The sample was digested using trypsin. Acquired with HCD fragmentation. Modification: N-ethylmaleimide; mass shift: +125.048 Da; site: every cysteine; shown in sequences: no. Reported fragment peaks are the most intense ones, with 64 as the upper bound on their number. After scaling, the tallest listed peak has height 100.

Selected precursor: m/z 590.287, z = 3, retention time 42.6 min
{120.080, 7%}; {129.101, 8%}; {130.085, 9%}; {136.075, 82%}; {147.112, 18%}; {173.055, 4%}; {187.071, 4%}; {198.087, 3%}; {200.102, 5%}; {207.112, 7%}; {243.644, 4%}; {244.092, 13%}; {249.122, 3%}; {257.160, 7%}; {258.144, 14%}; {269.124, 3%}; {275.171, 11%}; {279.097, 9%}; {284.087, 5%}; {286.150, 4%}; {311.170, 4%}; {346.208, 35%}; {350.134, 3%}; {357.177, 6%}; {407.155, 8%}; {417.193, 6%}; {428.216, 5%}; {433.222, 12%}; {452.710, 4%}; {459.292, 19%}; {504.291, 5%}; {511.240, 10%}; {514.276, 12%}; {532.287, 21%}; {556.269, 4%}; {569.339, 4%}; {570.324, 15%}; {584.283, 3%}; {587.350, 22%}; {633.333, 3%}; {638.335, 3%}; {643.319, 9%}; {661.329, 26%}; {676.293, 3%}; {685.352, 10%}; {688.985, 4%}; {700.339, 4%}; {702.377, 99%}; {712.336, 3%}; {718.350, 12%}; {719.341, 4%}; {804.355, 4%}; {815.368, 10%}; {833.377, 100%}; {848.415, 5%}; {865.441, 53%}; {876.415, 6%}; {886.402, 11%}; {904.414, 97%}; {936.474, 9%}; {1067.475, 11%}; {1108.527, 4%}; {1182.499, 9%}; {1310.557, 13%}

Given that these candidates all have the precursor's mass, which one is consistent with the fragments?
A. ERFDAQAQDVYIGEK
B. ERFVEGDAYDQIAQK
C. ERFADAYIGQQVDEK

B; ERFVEGDAYDQIAQK. Ion matches (b and y): 3 for A, 21 for B and 3 for C.

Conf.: confident
Assigned peaks: {"147.112": "y1 +K", "275.171": "y2 +Q", "346.208": "y3 +A", "459.292": "y4 +I", "587.350": "y5 +Q", "702.377": "y6 +D", "865.441": "y7 +Y", "936.474": "y8 +A", "1108.527": "y10 +GD", "286.150": "b2 +ER", "433.222": "b3 +F", "532.287": "b4 +V", "661.329": "b5 +E", "718.350": "b6 +G", "833.377": "b7 +D", "417.193": "b7^2", "904.414": "b8 +A", "452.710": "b8^2", "1067.475": "b9 +Y", "1182.499": "b10 +D", "1310.557": "b11 +Q", "129.101": "y1-18", "130.085": "y1-17", "257.160": "y2-18", "258.144": "y2-17", "570.324": "y5-17", "685.352": "y6-17", "848.415": "y7-17", "269.124": "b2-17", "514.276": "b4-18", "643.319": "b5-18", "700.339": "b6-18", "815.368": "b7-18", "886.402": "b8-18", "504.291": "a4", "633.333": "a5", "876.415": "a8", "584.283": "precursor-18^3", "173.055": "int(GD)", "187.071": "int(EG)", "200.102": "int(AQ)", "244.092": "int(DQ)", "279.097": "int(YD)", "350.134": "int(DAY)", "357.177": "int(DQI)", "407.155": "int(YDQ)", "428.216": "int(DQIA)", "120.080": "Imm-F", "136.075": "Imm-Y"}